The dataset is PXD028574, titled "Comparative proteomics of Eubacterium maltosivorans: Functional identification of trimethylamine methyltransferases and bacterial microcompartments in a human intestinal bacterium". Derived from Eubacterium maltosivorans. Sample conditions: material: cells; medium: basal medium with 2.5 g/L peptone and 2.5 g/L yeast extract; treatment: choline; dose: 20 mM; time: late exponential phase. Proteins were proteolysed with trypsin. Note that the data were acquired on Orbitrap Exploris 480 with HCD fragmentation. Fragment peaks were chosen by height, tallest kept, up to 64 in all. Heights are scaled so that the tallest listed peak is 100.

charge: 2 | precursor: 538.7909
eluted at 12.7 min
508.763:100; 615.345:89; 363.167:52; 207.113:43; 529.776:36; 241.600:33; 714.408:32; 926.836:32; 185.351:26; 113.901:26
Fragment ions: y7 (615.35) | y8 +V (714.41) | b3 +AYQ (363.17) | a2 (207.11) | parent-H2O 2+ (529.78)
Likeliest peptide: AYQVPGGTVGK [60%]; or none of these [40%]
Observed mass: 1075.567 Da